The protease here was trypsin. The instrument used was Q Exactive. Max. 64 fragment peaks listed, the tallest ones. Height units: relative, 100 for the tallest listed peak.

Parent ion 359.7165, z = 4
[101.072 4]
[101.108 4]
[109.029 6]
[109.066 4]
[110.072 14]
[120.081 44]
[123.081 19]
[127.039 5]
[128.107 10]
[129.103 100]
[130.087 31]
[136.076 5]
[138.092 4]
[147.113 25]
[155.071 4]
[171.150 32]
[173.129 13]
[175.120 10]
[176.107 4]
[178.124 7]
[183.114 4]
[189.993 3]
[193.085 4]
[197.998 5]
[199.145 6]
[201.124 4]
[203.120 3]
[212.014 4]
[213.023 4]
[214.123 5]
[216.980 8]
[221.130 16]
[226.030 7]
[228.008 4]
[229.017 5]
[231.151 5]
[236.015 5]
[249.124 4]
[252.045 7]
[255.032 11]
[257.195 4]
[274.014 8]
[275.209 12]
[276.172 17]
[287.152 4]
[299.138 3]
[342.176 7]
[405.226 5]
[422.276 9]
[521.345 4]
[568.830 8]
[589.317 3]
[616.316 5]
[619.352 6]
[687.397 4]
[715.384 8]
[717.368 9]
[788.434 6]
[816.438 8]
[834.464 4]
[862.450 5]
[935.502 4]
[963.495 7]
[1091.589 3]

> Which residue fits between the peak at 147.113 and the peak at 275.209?
Gap of 128.096 observed, consistent with residue mass 128.095 for lysine (K).

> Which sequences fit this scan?
VVTFRPSQVFKK
Probability correct: 99%
Runners-up: n/a

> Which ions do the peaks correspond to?
m/z 101.072: imm(Q)
m/z 101.108: imm(K)
m/z 120.081: imm(F)
m/z 129.103: y1-H2O
m/z 130.087: y1-NH3
m/z 147.113: y1
m/z 171.150: a2
m/z 199.145: b2
m/z 257.195: y2-H2O
m/z 275.209: y2
m/z 405.226: internal-TFR
m/z 422.276: y3
m/z 521.345: y4
m/z 568.830: y9 2+
m/z 619.352: y10 2+